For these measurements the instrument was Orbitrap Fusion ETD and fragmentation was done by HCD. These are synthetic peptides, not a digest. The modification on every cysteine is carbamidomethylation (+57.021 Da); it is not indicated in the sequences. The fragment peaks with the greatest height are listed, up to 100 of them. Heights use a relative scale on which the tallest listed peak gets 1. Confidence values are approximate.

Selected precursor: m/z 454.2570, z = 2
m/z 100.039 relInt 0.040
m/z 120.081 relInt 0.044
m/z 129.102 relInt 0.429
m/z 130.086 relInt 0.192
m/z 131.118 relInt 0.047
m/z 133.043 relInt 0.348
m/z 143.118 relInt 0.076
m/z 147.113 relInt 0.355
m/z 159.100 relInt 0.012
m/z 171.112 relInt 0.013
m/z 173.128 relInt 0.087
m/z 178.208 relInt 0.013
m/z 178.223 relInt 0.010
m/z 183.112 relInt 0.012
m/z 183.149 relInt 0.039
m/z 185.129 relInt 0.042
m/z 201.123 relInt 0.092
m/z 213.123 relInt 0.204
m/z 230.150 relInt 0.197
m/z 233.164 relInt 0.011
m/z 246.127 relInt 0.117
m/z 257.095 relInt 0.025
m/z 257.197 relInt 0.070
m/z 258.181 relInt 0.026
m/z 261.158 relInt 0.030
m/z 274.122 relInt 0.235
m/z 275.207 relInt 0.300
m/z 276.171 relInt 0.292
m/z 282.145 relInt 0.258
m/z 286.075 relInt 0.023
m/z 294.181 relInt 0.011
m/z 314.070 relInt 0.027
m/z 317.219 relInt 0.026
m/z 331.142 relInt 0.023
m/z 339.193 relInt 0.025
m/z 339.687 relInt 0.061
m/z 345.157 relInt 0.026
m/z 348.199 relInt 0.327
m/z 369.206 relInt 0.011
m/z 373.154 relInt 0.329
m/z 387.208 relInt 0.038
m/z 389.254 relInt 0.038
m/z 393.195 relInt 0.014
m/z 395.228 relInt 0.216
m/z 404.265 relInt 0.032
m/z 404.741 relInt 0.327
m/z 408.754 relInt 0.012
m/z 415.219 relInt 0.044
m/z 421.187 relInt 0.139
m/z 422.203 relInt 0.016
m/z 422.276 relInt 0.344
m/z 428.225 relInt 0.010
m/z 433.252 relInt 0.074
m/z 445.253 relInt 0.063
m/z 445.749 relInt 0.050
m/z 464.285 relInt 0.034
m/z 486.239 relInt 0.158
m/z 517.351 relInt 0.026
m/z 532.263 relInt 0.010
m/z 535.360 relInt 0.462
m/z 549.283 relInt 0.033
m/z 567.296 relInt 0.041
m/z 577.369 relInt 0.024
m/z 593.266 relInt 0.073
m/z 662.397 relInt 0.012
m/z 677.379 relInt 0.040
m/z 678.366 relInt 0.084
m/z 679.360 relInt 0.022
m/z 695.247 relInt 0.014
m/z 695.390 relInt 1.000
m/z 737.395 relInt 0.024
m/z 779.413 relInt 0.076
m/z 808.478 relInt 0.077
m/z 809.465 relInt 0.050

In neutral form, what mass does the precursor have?
The calculation (m/z − 1.00728) × 2 returns 906.499 Da.

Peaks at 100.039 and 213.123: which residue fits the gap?
Delta = 113.084; match: leucine or isoleucine (L/I) (residue mass 113.084).

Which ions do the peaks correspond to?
{"695.39": "y(5)", "535.36": "y(4)", "129.10": "y(1)-H2O", "147.11": "y(1)", "133.04": "imm. C(cam)", "422.28": "y(3)", "373.15": "b(3)", "404.74": "y(6)²⁺", "348.20": "y(5)²⁺", "275.21": "y(2)", "276.17": "internal FK", "274.12": "internal LC", "213.12": "b(2)", "130.09": "y(1)-NH3", "486.24": "b(4)", "421.19": "internal CLF", "246.13": "internal LC-CO", "678.37": "y(5)-NH3", "808.48": "y(6)", "257.20": "y(2)-H2O", "445.25": "p-H2O²⁺", "339.69": "y(5)-NH3²⁺", "120.08": "imm. F", "185.13": "a(2)", "100.04": "b(1)", "387.21": "internal LCL", "389.25": "internal LFK", "549.28": "internal CLFK", "404.27": "y(3)-H2O", "261.16": "internal LF", "258.18": "y(2)-NH3", "345.16": "a(3)", "517.35": "y(4)-H2O", "233.16": "internal LF-CO"}

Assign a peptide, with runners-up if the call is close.
(+42.01)-GLCLFKK (0.90)

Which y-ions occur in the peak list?
y1, y2, y3, y4, y5 and y6.

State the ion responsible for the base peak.
The peak at m/z 695.390 is the ion y(5), which here means the last 5 residues (CLFKK), charge 1+.

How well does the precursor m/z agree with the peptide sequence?
Theory gives m/z 454.2571; the error is then -0.3 ppm.